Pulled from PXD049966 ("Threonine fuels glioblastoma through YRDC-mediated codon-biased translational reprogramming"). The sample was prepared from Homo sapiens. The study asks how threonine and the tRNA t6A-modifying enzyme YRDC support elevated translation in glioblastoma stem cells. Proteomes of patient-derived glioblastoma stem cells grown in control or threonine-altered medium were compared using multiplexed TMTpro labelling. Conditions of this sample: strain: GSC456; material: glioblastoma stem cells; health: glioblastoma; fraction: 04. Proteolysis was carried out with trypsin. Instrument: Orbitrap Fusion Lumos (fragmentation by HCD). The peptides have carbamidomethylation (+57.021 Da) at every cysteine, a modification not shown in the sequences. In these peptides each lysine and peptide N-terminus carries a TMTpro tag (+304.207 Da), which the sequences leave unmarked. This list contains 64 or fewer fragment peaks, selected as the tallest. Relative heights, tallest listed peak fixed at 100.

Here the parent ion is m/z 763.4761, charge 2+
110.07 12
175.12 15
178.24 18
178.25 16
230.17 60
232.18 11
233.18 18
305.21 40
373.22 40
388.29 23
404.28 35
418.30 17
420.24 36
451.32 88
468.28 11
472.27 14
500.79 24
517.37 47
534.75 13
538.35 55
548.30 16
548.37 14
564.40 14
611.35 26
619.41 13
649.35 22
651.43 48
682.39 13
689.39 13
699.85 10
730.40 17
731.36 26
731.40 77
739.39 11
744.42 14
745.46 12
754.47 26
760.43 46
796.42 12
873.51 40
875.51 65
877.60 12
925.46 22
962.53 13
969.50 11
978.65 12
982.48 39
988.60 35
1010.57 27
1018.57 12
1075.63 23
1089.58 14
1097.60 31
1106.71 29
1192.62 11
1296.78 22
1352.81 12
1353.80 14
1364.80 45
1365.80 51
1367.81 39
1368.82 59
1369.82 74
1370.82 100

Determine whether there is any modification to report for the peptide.
Negative.

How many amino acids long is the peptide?
Its length is 9 residues.

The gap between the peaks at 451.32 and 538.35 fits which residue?
That is a gap of 87.03, so it matches serine (S) (residue mass 87.03).

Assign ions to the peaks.
y1+ 451.32
y2+ 538.35
y3+ 651.43
y5+ 877.60
y6+ 978.65
y8+ 1106.71
b1+ 420.24
b3+ 548.30
b4+ 649.35
b6+ 875.51
b7+ 988.60
b8+ 1075.63
b5-H2O+ 744.42
prec-H2O++ 754.47
intact tag 305.21

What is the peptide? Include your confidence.
DGATLILSK (very high)

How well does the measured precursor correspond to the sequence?
By calculation the m/z is 763.4759, which means an error of +0.3 ppm.